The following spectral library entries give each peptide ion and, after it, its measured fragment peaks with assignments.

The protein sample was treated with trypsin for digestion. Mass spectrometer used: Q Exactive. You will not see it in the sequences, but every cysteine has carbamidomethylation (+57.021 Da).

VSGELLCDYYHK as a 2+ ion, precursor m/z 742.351
<101.071, 12>;
<102.056, 9> imm E;
<110.072, 32> imm H;
<115.087, 7>;
<120.081, 37>;
<129.103, 23> y1-H2O;
<130.086, 13> y1-NH3;
<136.077, 16> imm Y;
<146.060, 7>;
<147.113, 14> y1;
<159.113, 15> a2;
<167.055, 8>;
<169.098, 7> b2-H2O;
<174.055, 12>;
<175.120, 23>;
<177.102, 11>;
<185.165, 9>;
<187.072, 9>;
<187.108, 11> b2;
<200.103, 10>;
<201.124, 7>;
<205.098, 6>;
<219.149, 15>;
<226.120, 20> b3-H2O;
<228.135, 19>;
<240.135, 93>;
<243.135, 5>;
<247.145, 9>;
<258.145, 38>;
<266.162, 16> y2-H2O;
<274.104, 23>;
<283.140, 11>;
<284.173, 27> y2;
<289.114, 12>;
<299.064, 7>;
<311.146, 7>;
<316.166, 7>;
<317.194, 12>;
<327.131, 6>;
<329.219, 9>;
<357.212, 7>;
<359.027, 6>;
<372.224, 9>;
<387.190, 6>;
<439.128, 5>;
<466.240, 8>;
<610.297, 6> y4;
<808.394, 9>;
<841.454, 97>;
<885.359, 19> y6;
<891.465, 6>;
<928.486, 89>;
<987.438, 12>;
<998.438, 14> y7;
<999.525, 97>;
<1015.428, 14>;
<1086.495, 8>;
<1109.575, 8>;
<1110.566, 26>;
<1111.547, 13>;
<1127.579, 100>;
<1168.537, 11>;
<1226.660, 5>;
<1227.642, 6>
Confidence in the match: 98%

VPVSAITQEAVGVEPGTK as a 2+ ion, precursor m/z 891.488
<102.055, 1> imm E;
<110.071, 2>;
<112.087, 4>;
<129.102, 8> y1-H2O;
<131.082, 2>;
<147.102, 2>;
<147.113, 5> y1;
<155.081, 4> PG internal;
<157.097, 2> VG internal;
<169.134, 41> a2;
<187.108, 3> VS internal;
<187.358, 2>;
<197.129, 57> b2;
<215.138, 2> IT internal;
<223.143, 2>;
<228.135, 1> AVG internal;
<230.113, 3> TQ internal;
<230.150, 3> y2-H2O;
<240.135, 2>;
<248.161, 4> y2;
<256.129, 7> PGT internal;
<258.109, 3> QE internal;
<259.165, 2>;
<266.150, 8> PVS-H2O internal;
<272.159, 3> SAI internal;
<278.185, 2> b3-H2O;
<284.161, 16> PVS internal;
<296.197, 7> b3;
<305.182, 6> y3;
<329.147, 2> QEA internal;
<337.187, 24>;
<337.223, 2>;
<355.198, 30> PVSA internal;
<359.154, 2> TQE internal;
<365.217, 5> b4-H2O;
<383.230, 5> b4;
<402.235, 100> y4;
<426.271, 2> a5;
<430.192, 4> TQEA internal;
<436.256, 7> b5-H2O;
<440.288, 5>;
<454.268, 16> b5;
<468.282, 10> PVSAI internal;
<501.270, 2>;
<513.268, 19> y5-H2O;
<531.278, 17> y5;
<539.353, 3> a6;
<551.322, 2>;
<567.350, 3> b6;
<687.368, 30> y7;
<720.915, 2>;
<767.443, 11>;
<786.431, 8> y8;
<826.419, 2>;
<857.468, 16> y9;
<968.499, 3> y10-H2O;
<986.512, 7> y10;
<1097.548, 3> y11-NH3;
<1114.555, 3>;
<1215.619, 34> y12;
<1328.710, 8> y13;
<1399.744, 3> y14;
<1486.767, 7> y15;
<1487.754, 11>
Confidence in the match: 99%

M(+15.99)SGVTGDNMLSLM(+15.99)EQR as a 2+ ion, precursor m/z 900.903
<109.152, 2>;
<110.072, 4>;
<129.103, 9>;
<136.076, 3>;
<143.082, 5>;
<153.067, 4>;
<158.093, 3> y1-NH3;
<171.077, 11> b2-CH4SO;
<175.119, 16> y1;
<201.125, 4> VT internal;
<207.080, 14> a2;
<210.088, 4>;
<217.065, 6> b2-H2O;
<226.118, 4>;
<228.098, 11> b3-CH4SO;
<235.026, 3>;
<235.076, 100> b2;
<254.114, 7>;
<258.146, 3> GVT internal;
<274.085, 10> b3-H2O;
<286.152, 5> y2-NH3;
<291.398, 2>;
<292.098, 30> b3;
<299.164, 2>;
<303.176, 24> y2;
<309.158, 3>;
<345.162, 6>;
<363.171, 24> a4;
<383.154, 3>;
<391.165, 6> b4;
<432.220, 6> y3;
<488.728, 3>;
<515.259, 6> y4-CH4SO;
<579.254, 9> y4;
<628.341, 5> y5-CH4SO;
<715.373, 24> y6-CH4SO;
<779.372, 25> y6;
<802.378, 6>;
<803.081, 4>;
<826.440, 3>;
<828.461, 25> y7-CH4SO;
<857.409, 3>;
<892.454, 18> y7;
<959.491, 6> y8-CH4SO;
<1023.481, 4> y8;
<1024.498, 5>;
<1073.540, 23> y9-CH4SO;
<1115.606, 4>;
<1137.521, 8> y9;
<1188.564, 8> y10-CH4SO;
<1245.593, 49> y11-CH4SO;
<1309.577, 19> y11;
<1317.929, 5>;
<1346.656, 43>;
<1410.644, 9> y12;
<1411.619, 7>;
<1445.725, 5>
Confidence in the match: 99%

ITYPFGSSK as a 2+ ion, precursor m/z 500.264
<101.070, 9>;
<102.056, 7>;
<110.072, 11>;
<119.050, 6>;
<120.081, 33> imm F;
<129.103, 28> y1-H2O;
<130.087, 15> y1-NH3;
<136.076, 100> imm Y;
<143.118, 10>;
<144.077, 12>;
<147.045, 6>;
<147.113, 24> y1;
<157.134, 13>;
<159.077, 3>;
<169.134, 3>;
<172.072, 31>;
<175.120, 12>;
<185.166, 6>;
<186.124, 5>;
<187.145, 27> a2;
<197.129, 16> b2-H2O;
<201.124, 3>;
<204.135, 5>;
<215.140, 13> b2;
<223.108, 8>;
<226.118, 8>;
<233.129, 5> YP-CO internal;
<233.165, 4>;
<234.145, 6> y2;
<237.124, 9>;
<240.135, 6>;
<242.150, 4>;
<245.129, 7> PF internal;
<253.094, 5>;
<260.198, 18>;
<261.124, 4> YP internal;
<268.130, 9>;
<274.103, 15>;
<283.239, 16>;
<285.156, 15>;
<288.203, 4>;
<302.151, 8> PFG internal;
<313.151, 5>;
<315.178, 3>;
<317.176, 6>;
<321.179, 10> y3;
<360.189, 7> b3-H2O;
<369.250, 10>;
<378.201, 18> b3;
<387.187, 8>;
<389.184, 9> PFGS internal;
<415.231, 7>;
<432.244, 7>;
<433.261, 14>;
<458.220, 5>;
<525.266, 18> y5;
<533.295, 13>;
<604.312, 9> b5-H2O;
<622.322, 67> b5;
<646.383, 10>;
<717.417, 27>;
<785.386, 13> y7;
<886.432, 5> y8;
<977.467, 5>
Confidence in the match: 99%

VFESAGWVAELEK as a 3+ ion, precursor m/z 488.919
<102.055, 13> imm E;
<110.072, 3>;
<120.081, 92> imm F;
<129.103, 28> y1-H2O;
<130.066, 36>;
<130.086, 18> y1-NH3;
<136.076, 10>;
<141.102, 2>;
<143.118, 10> VA-CO internal;
<147.113, 26> y1;
<155.082, 2>;
<155.119, 2>;
<157.098, 2>;
<159.092, 100> imm W;
<160.076, 2>;
<170.060, 8>;
<171.113, 15> VA internal;
<173.093, 12> AE-CO internal;
<175.120, 3>;
<183.113, 3>;
<187.087, 13>;
<197.129, 6>;
<199.072, 4>;
<200.140, 7>;
<201.087, 34> AE internal;
<211.145, 2>;
<213.160, 2>;
<215.140, 11> EL-CO internal;
<216.113, 7> GW-CO internal;
<219.150, 28> a2;
<224.104, 3>;
<225.125, 2> EL-H2O internal;
<240.135, 10>;
<243.135, 12> EL internal;
<244.110, 14> GW internal;
<247.145, 16> b2;
<249.124, 13> FE-CO internal;
<258.145, 28> y2-H2O;
<261.137, 2>;
<263.155, 14>;
<270.109, 3>;
<276.156, 29> y2;
<277.120, 16> FE internal;
<300.156, 11> VAE internal;
<314.172, 18> AEL internal;
<315.144, 3> AGW internal;
<327.130, 2>;
<331.166, 2>;
<343.177, 2> GWV internal;
<346.140, 3> FES-H2O internal;
<360.206, 3>;
<364.153, 4> FES internal;
<376.186, 2> b3;
<389.241, 23> y3;
<417.179, 3>;
<443.220, 3>;
<443.776, 4>;
<500.272, 7> y4-H2O;
<518.287, 12> y4;
<589.322, 65> y5;
<622.354, 2>;
<660.365, 2>;
<688.388, 21> y6;
<887.429, 4>
Confidence in the match: 99%

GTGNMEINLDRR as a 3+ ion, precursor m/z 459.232
<101.071, 17>;
<104.054, 35> imm M;
<110.072, 40>;
<112.088, 22> imm R-NH3;
<113.072, 60>;
<115.087, 20>;
<127.051, 20>;
<129.103, 89>;
<130.087, 58>;
<132.103, 30>;
<136.076, 55>;
<141.066, 36> b2-H2O;
<141.103, 19>;
<143.118, 17>;
<147.113, 54>;
<153.066, 13>;
<155.081, 12>;
<159.077, 46> b2;
<169.134, 55>;
<170.092, 15>;
<171.150, 19>;
<172.072, 34>;
<173.129, 74>;
<175.120, 88> y1;
<183.113, 11>;
<183.150, 11>;
<187.145, 13>;
<199.181, 15>;
<201.124, 31>;
<210.088, 18>;
<215.139, 14>;
<218.151, 25>;
<226.118, 17>;
<228.134, 14>;
<229.119, 14>;
<233.132, 50>;
<235.119, 11>;
<239.155, 36>;
<258.108, 17>;
<261.091, 13>;
<261.156, 80>;
<314.194, 13> y2-NH3;
<329.147, 29>;
<331.222, 94> y2;
<380.682, 13>;
<381.177, 15>;
<402.273, 14>;
<452.216, 17>;
<525.272, 17>;
<544.344, 11>;
<656.349, 26> y5-NH3;
<659.379, 30>;
<673.374, 17> y5;
<689.395, 26>;
<691.375, 16>;
<769.434, 23> y6-NH3;
<782.442, 13>;
<786.462, 67> y6;
<915.501, 35> y7;
<994.459, 25>;
<997.519, 12>;
<1046.545, 49> y8;
<1200.583, 23> y10-NH3;
<1217.610, 100> y10
Confidence in the match: 99%